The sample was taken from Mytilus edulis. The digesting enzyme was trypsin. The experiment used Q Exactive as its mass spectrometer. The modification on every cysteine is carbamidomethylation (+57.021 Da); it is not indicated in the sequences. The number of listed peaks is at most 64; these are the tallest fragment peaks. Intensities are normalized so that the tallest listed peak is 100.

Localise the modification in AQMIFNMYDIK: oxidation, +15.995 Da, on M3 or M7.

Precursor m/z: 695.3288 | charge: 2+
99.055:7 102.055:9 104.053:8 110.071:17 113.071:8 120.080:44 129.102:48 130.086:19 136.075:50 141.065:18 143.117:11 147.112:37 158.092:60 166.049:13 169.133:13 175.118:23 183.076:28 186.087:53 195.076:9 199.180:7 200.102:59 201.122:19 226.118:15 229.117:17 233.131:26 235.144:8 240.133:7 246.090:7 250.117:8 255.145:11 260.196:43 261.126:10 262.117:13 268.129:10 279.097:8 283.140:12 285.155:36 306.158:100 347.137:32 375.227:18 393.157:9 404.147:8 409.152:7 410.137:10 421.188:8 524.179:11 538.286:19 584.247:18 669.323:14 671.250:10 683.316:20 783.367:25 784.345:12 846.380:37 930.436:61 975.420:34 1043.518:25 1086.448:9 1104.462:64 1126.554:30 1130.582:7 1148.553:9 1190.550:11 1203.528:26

The location is M3: AQM[Oxidation]IFNMYDIK. A modification at M3 accounts for b3 at 347.137, y6 at 783.367 and y7 at 930.436, whereas one at M7 does not.

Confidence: 0.99
Interpreted peaks: M immonium 104.053, F immonium 120.080, y1-H2O 129.102, y1-NH3 130.086, Y immonium 136.075, y1 147.112, b2-NH3 183.076, b2 200.102, y2 260.196, b3-CH4SO 283.140, b3 347.137, int(FNM) 393.157, int(NMY) 409.152, int(MYD) 410.137, int(NMYD) 524.179, y4 538.286, y5 669.323, y6 783.367, y7 930.436, y8 1043.518, y9-CH4SO 1126.554, y9 1190.550
Apparently also in the isolation window: NAVEEYVYDMR (2+, m/z 694.81): y1 175.118, b2 186.087, b3 285.155, y2 306.158, y3 421.188, y4 584.247, y5 683.316, y6 846.380, y7 975.420, y8 1104.462, y9 1203.528